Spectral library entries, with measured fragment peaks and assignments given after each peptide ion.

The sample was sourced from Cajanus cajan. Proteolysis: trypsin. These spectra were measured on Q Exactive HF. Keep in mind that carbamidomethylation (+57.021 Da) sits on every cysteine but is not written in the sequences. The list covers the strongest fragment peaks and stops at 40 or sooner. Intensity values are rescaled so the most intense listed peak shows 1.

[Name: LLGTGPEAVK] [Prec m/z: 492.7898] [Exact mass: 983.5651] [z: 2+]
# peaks
758.404=1.00 <y8>
199.181=0.73 <a2>
600.335=0.24 <y6>
871.488=0.20 <y9>
594.288=0.19
740.395=0.18 <y8-H2O>
495.220=0.16
227.176=0.14 <b2>
195.088=0.14
175.119=0.13
543.314=0.12 <y5>
298.139=0.12 <int. PEA>
701.383=0.10 <y7>
317.218=0.09 <y3>
147.113=0.09 <y1>
355.161=0.08 <int. GPEA>
358.151=0.08
676.382=0.08
284.124=0.08 <int. GPE>
805.424=0.07
227.103=0.07 <int. PE>
547.337=0.06
178.061=0.06
513.231=0.06
167.093=0.06
136.076=0.06
424.183=0.06
612.300=0.05
222.774=0.05
303.214=0.05
584.305=0.05
416.298=0.05
454.229=0.05
370.701=0.05 <y8-H2O++>
477.209=0.04
397.209=0.04 <int. PEAV>
246.181=0.04 <y2>
576.276=0.04
155.082=0.04 <int. GP>
222.788=0.04
Conf.: very high

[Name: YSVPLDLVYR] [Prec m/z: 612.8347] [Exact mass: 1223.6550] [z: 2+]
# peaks
875.499=1.00 <y7>
222.463=0.32
665.362=0.24 <y5>
550.334=0.23 <y4>
136.076=0.22 <imm Y>
778.447=0.17 <y6>
223.107=0.13 <a2>
251.103=0.13 <b2>
183.149=0.13 <int. PL-CO>
233.092=0.13 <b2-H2O>
326.171=0.11 <int. PLD>
175.119=0.10 <y1>
438.253=0.08 <y7++>
1061.601=0.07 <y9>
178.086=0.04
974.567=0.04 <y8>
222.450=0.04
538.323=0.03 <int. PLDLV>
152.107=0.03
321.155=0.03 <y2-NH3>
215.139=0.03
216.066=0.03
332.159=0.03 <b3-H2O>
187.145=0.03
642.395=0.02
411.260=0.02
211.144=0.02 <int. PL>
243.134=0.02
199.180=0.02
Conf.: very high